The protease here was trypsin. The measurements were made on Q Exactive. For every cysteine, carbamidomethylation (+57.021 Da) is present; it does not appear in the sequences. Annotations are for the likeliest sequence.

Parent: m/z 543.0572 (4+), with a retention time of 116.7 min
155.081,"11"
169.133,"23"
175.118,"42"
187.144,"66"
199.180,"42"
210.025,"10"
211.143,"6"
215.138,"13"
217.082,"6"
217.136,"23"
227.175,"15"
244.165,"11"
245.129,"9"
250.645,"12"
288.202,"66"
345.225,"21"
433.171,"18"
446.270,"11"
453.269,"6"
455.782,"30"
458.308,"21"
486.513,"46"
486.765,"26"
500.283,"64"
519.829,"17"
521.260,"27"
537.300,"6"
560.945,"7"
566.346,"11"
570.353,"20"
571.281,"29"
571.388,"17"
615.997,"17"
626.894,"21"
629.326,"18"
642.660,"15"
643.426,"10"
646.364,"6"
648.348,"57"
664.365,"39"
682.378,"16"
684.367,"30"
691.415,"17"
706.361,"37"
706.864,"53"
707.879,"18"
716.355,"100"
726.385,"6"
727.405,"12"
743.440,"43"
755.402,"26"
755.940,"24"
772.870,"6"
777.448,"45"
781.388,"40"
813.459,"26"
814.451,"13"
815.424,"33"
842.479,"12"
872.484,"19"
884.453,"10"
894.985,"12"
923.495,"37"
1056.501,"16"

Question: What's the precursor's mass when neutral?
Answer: With 1.00728 as the proton mass, (m/z − 1.00728) × 4 = 2168.200 Da.

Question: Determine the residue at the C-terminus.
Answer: Residue: arginine (R).

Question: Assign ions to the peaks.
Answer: y1 +R = 175.118, y5^3+ = 215.138, y8^2+ +PVA = 455.782, y9^2+ +K = 519.829, y10^2+ +T = 570.353, y11^2+ +L = 626.894, y12^2+ +E = 691.415, y13^2+ +E = 755.940, y15^2+ +YD = 894.985, y16^2+ +G = 923.495, y16^3+ = 615.997, y17^3+ +P = 648.348, y17^4+ = 486.513, b2 +IL = 227.175, b14-NH3^2+ = 755.402, a2 = 199.180, int(PGYD) = 433.171, y17^4+ isotope = 486.765

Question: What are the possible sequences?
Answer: {"ILPGYDEELTKPVAQALRR": "99%"}